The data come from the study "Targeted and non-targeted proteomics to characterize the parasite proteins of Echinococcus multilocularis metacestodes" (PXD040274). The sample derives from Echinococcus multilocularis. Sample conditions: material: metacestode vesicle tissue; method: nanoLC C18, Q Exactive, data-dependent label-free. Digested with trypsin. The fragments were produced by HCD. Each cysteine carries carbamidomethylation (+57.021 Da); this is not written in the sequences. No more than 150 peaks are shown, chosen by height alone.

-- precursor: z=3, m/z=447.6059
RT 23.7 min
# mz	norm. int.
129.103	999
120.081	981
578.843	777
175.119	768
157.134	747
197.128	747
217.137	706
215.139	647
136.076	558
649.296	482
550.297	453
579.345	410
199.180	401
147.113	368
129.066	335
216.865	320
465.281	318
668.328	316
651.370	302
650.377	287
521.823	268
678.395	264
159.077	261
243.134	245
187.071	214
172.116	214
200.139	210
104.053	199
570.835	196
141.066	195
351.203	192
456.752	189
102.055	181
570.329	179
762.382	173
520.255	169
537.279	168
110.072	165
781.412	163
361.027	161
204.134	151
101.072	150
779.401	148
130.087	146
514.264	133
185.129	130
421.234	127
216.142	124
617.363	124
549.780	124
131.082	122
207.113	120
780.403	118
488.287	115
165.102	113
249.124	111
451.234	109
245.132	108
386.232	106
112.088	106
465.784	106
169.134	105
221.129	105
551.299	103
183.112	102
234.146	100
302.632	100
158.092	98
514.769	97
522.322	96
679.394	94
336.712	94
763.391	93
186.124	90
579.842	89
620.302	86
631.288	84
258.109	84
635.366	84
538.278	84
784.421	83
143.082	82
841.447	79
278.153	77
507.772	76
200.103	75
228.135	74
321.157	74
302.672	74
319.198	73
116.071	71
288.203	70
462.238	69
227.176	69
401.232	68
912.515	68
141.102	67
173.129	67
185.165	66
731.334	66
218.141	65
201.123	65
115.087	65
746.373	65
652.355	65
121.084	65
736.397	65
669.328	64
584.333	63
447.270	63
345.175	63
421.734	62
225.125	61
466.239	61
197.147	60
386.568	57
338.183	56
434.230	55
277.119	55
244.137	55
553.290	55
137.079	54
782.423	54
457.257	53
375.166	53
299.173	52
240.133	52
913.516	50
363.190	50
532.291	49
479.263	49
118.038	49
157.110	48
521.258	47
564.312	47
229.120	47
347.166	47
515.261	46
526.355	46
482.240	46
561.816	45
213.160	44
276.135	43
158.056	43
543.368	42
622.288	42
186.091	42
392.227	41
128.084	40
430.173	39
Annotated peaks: 175.119 y(1)+, 543.368 y(4)+, 336.712 y(5)++, 401.232 y(6)++, 465.281 y(7)++, 521.823 y(8)++, 578.843 y(9)++, 386.232 y(9)+++, 185.129 b(2)+, 299.173 b(3)+, 157.110 y(1)-H2O+, 158.092 y(1)-NH3+, 392.227 y(6)-H2O++, 570.329 y(9)-NH3++, 781.412 b(7)-NH3+, 157.134 a(2)+, 102.055 imm E, 112.088 imm R-NH3, 386.568 y(9)+++ M+1, 465.784 y(7)++ M+1, 522.322 y(8)++ M+1, 570.835 y(9)-NH3++ M+1, 579.345 y(9)++ M+1, 579.842 y(9)++ M+2
Putative peptide: AINLKEELVRR
Match probability: 99%
PTMs: none | Intensity explained: 22% | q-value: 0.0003 | Residues the ladder does not order: A1-I2, L8-R10